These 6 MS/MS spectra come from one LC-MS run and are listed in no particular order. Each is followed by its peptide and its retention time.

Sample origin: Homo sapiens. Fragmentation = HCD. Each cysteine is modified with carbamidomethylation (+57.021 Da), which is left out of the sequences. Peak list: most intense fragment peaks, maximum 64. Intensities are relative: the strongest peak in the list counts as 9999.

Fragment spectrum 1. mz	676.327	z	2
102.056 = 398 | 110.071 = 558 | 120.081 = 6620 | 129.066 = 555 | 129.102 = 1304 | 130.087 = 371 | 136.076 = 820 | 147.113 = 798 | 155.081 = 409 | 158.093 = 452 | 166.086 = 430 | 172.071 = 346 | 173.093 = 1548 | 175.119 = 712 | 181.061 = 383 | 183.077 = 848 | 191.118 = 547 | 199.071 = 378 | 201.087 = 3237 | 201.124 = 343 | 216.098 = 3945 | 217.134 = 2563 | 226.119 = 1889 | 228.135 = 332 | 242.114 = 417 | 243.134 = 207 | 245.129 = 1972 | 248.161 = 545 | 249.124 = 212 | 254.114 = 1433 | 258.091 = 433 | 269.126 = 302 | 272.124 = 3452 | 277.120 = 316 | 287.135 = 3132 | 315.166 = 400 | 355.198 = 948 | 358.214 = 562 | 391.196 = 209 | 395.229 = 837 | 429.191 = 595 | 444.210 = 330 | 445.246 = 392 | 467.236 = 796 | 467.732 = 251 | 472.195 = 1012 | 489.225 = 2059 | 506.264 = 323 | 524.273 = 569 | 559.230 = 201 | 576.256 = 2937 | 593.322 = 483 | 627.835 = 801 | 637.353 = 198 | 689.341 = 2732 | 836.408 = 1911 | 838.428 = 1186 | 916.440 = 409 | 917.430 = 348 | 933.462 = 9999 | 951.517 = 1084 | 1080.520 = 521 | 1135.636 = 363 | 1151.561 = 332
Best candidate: EAAFPFLSPCGR
Probability correct: 99%
Explained peaks: [(102.056, "a1"), (120.081, "F immonium"), (158.093, "y1-NH3"), (173.093, "a2"), (175.119, "y1"), (183.077, "b2-H2O"), (201.087, "b2"), (201.124, "int. LS"), (217.134, "int. FP-CO"), (245.129, "int. FP"), (254.114, "b3-H2O"), (258.091, "int. PC"), (272.124, "b3"), (358.214, "int. PFL"), (445.246, "int. PFLS"), (467.236, "y8++"), (472.195, "y4-NH3"), (489.225, "y4"), (559.230, "y5-NH3"), (576.256, "y5"), (689.341, "y6"), (836.408, "y7"), (916.440, "y8-NH3"), (933.462, "y8"), (1080.520, "y9"), (1151.561, "y10")]
RT: 81.5 min

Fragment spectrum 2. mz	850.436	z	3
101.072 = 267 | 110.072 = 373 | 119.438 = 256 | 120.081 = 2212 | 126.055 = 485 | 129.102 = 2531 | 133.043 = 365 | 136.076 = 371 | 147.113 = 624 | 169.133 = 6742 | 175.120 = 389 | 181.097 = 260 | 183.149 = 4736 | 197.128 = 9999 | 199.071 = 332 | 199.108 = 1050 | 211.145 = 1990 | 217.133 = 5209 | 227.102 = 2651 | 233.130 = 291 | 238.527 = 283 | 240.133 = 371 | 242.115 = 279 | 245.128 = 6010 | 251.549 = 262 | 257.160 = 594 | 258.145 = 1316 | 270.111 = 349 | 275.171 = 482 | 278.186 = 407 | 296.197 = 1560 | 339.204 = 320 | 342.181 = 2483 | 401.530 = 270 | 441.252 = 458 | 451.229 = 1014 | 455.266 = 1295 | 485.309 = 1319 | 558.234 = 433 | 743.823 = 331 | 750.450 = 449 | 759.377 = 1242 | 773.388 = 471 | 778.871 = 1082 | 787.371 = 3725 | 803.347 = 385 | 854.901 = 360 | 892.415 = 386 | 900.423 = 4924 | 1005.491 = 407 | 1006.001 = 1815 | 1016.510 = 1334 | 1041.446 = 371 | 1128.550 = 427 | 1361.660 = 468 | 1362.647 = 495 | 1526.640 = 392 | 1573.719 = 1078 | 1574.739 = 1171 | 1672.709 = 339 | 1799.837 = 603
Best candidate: VPVPFPIPEPDGCKSGINCPIQK
Probability correct: 99%
Explained peaks: [(101.072, "Q immonium"), (120.081, "F immonium"), (129.102, "y1-H2O"), (133.043, "C(cam) immonium"), (147.113, "y1"), (169.133, "a2"), (183.149, "int. PI-CO"), (197.128, "b2"), (199.108, "int. PE-CO"), (211.145, "int. PI"), (217.133, "int. PF-CO"), (227.102, "int. PE"), (245.128, "int. PF"), (257.160, "y2-H2O"), (258.145, "y2-NH3"), (275.171, "y2"), (278.186, "b3-H2O"), (296.197, "b3"), (339.204, "int. PIQ"), (342.181, "int. PFP"), (441.252, "int. PVPF"), (455.266, "int. PFPI"), (485.309, "y4"), (558.234, "int. PDGCK"), (750.450, "b7"), (759.377, "y6"), (778.871, "y14-NH3++"), (787.371, "y14++"), (900.423, "y16++"), (1005.491, "y18++"), (1016.510, "y9"), (1361.660, "y12"), (1573.719, "y14"), (1799.837, "y16")]
RT: 78.7 min

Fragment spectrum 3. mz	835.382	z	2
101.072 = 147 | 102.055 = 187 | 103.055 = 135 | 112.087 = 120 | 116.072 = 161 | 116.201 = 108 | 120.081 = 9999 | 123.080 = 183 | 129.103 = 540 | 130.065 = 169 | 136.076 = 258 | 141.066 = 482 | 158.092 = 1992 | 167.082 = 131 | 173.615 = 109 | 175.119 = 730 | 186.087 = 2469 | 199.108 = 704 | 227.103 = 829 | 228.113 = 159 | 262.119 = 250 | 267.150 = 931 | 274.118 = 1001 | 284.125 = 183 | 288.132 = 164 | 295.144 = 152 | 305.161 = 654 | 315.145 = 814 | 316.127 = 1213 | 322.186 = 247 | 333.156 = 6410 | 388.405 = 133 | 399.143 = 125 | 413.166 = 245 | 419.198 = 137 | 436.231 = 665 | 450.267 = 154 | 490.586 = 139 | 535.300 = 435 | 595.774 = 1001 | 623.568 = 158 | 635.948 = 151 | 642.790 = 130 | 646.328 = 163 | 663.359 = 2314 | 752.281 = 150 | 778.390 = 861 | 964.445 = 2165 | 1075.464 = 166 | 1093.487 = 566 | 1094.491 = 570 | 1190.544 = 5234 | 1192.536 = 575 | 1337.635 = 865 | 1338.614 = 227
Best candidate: NAFFPEGEDQVNFR
Probability correct: 99%
Explained peaks: [(101.072, "Q immonium"), (102.055, "E immonium"), (112.087, "R-NH3 immonium"), (120.081, "F immonium"), (158.092, "a2"), (175.119, "y1"), (186.087, "b2"), (199.108, "int. PE-CO"), (227.103, "int. PE"), (262.119, "int. NF"), (267.150, "int. FF-CO"), (284.125, "int. PEG"), (295.144, "int. FF"), (305.161, "a3"), (315.145, "b3-H2O"), (316.127, "b3-NH3"), (322.186, "y2"), (333.156, "b3"), (413.166, "int. PEGE"), (419.198, "y3-NH3"), (436.231, "y3"), (535.300, "y4"), (595.774, "y10++"), (646.328, "y5-NH3"), (663.359, "y5"), (778.390, "y6"), (964.445, "y8"), (1093.487, "y9"), (1094.491, "y9 M+1"), (1190.544, "y10")]
RT: 76.6 min

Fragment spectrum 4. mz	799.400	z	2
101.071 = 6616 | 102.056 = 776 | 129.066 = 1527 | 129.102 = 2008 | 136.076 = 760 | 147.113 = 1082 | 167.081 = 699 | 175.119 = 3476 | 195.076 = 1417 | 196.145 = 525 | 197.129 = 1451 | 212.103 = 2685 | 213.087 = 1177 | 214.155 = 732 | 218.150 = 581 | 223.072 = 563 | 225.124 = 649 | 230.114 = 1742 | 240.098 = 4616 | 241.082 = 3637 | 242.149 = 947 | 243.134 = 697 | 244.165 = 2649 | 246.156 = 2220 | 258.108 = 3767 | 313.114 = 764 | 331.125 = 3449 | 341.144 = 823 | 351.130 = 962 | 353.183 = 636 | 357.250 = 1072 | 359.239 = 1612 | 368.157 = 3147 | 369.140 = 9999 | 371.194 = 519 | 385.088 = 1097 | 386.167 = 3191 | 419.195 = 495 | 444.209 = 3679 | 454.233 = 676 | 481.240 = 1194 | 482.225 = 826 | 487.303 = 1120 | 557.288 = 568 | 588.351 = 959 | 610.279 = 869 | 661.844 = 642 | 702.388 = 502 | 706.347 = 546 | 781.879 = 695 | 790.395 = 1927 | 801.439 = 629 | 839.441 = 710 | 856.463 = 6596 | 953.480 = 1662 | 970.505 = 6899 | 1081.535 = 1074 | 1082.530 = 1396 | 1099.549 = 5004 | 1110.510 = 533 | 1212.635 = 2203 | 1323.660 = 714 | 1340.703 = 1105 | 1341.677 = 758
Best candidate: QEQLENGPNTQLAR
Probability correct: 99%
Explained peaks: [(101.071, "a1"), (102.056, "E immonium"), (175.119, "y1"), (212.103, "int. PN"), (214.155, "int. QL-CO"), (225.124, "int. LE-H2O"), (230.114, "a2"), (240.098, "b2-H2O"), (241.082, "b2-NH3"), (242.149, "int. QL"), (243.134, "int. LE"), (246.156, "y2"), (258.108, "b2"), (353.183, "int. EQL-H2O"), (359.239, "y3"), (368.157, "b3-H2O"), (369.140, "b3-NH3"), (371.194, "int. EQL"), (386.167, "b3"), (481.240, "b4-H2O"), (482.225, "b4-NH3"), (487.303, "y4"), (588.351, "y5"), (610.279, "b5-H2O"), (661.844, "y12-H2O++"), (702.388, "y6"), (790.395, "prec-H2O++"), (839.441, "y8-NH3"), (856.463, "y8"), (953.480, "y9-NH3"), (970.505, "y9"), (1081.535, "y10-H2O"), (1082.530, "y10-NH3"), (1099.549, "y10"), (1212.635, "y11"), (1323.660, "y12-NH3"), (1340.703, "y12")]
RT: 40.3 min

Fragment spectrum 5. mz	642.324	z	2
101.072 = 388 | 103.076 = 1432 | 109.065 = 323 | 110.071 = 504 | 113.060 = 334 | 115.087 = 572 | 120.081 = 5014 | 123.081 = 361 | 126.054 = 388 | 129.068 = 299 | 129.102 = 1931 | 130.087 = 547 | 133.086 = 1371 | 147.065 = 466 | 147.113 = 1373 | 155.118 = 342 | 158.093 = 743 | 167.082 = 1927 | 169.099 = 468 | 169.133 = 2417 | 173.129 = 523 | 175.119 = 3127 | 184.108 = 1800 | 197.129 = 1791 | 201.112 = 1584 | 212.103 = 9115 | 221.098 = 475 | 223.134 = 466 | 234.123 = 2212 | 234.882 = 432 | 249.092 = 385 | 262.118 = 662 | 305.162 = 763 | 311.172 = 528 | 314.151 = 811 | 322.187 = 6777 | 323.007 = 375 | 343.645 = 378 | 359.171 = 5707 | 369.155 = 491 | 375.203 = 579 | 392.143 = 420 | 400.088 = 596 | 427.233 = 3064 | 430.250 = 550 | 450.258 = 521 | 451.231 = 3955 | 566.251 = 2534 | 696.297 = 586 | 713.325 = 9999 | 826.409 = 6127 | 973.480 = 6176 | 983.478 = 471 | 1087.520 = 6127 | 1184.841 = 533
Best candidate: VPNFIFDEFR
Probability correct: 99%
Explained peaks: [(120.081, "F immonium"), (158.093, "y1-NH3"), (169.133, "a2"), (175.119, "y1"), (184.108, "int. PN-CO"), (197.129, "b2"), (212.103, "int. PN"), (234.123, "int. NF-CO"), (262.118, "int. NF"), (305.162, "y2-NH3"), (311.172, "b3"), (322.187, "y2"), (359.171, "int. PNF"), (375.203, "int. NFI"), (392.143, "int. FDE"), (451.231, "y3"), (566.251, "y4"), (696.297, "y5-NH3"), (713.325, "y5"), (826.409, "y6"), (973.480, "y7"), (1087.520, "y8")]
RT: 87.6 min

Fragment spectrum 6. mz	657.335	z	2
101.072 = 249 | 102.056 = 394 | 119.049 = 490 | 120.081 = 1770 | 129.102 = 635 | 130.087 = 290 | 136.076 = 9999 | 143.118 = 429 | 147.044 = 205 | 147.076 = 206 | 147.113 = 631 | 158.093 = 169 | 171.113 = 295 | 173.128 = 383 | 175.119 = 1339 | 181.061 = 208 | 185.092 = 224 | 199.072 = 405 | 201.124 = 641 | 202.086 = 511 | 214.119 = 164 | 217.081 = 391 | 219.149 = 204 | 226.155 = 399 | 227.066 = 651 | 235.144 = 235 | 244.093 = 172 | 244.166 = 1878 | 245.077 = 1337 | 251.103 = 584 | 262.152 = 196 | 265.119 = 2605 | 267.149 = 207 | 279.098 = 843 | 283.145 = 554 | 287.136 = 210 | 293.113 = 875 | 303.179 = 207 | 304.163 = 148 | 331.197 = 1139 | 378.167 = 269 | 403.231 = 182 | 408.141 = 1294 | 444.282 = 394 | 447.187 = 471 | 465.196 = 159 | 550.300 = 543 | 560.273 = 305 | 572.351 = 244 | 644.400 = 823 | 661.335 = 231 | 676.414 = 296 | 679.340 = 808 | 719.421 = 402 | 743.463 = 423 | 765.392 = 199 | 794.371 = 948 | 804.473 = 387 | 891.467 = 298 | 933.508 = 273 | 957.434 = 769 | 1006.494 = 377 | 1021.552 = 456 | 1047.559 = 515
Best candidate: YEDYVSILSPK
Probability correct: 99%
Explained peaks: [(102.056, "E immonium"), (129.102, "y1-H2O"), (130.087, "y1-NH3"), (136.076, "Y immonium"), (147.113, "y1"), (173.128, "int. SI-CO"), (185.092, "int. SP"), (201.124, "int. SI"), (217.081, "int. ED-CO"), (226.155, "y2-H2O"), (227.066, "int. ED-H2O"), (244.166, "y2"), (245.077, "int. ED"), (251.103, "int. DY-CO"), (265.119, "a2"), (279.098, "int. DY"), (293.113, "b2"), (331.197, "y3"), (378.167, "int. DYV"), (408.141, "b3"), (444.282, "y4"), (465.196, "int. DYVS"), (644.400, "y6"), (743.463, "y7"), (1021.552, "y9")]
RT: 75.7 min